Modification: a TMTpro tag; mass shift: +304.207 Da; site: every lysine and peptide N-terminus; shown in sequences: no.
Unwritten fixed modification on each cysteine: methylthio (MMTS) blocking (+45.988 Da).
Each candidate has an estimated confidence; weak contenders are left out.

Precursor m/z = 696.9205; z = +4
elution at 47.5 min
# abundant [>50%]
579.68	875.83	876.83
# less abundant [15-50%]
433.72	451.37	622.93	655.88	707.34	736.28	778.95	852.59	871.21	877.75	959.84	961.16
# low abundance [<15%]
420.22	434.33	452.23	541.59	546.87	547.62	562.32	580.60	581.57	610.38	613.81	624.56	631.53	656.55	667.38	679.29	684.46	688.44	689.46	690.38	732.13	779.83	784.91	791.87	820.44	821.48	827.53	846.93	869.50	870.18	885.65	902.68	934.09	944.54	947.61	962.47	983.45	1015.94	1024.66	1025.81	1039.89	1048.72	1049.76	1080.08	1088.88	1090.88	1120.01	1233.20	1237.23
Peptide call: KEPEPKDEVLQQK
Match confidence: confident
Matched intensity: 43%
Bond coverage: 9 of 12
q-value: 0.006
Source protein: Microtubule-associated protein 1A (MAP1A, P78559)
Organism: Homo sapiens
Measured neutral mass: 2783.653 Da
Residues whose order the peaks leave open: P3-E4, P5-D7
Labelled peaks:
m/z 579.68: b7+++ or y2
m/z 736.28: b11+++
m/z 622.93: b8+++
m/z 655.88: b9+++
m/z 778.95: b12+++
m/z 451.37: y1
m/z 433.72: b2++
m/z 707.34: y3
m/z 869.50: b7++
m/z 846.93: y9++
m/z 546.87: b4++
m/z 820.44: y4
m/z 1039.89: b10++
m/z 983.45: b9++
m/z 562.32: y2-NH3
m/z 1024.66: y12++
m/z 1048.72: y6
m/z 690.38: y3-NH3
m/z 821.48: y4 iso1
m/z 452.23: y1 iso1

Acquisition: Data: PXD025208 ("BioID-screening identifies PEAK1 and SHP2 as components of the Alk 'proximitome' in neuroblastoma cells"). Organism of origin: Homo sapiens. The sample: strain: neuroblastoma cell line expressing inducible ALK-BirA*; material: cells; extract: streptavidin pull-down of biotinylated proteins. Digestion was done with trypsin. The instrument was Orbitrap Fusion Lumos, and the fragmentation method was CID. Fragment tolerance: 0.5 m/z.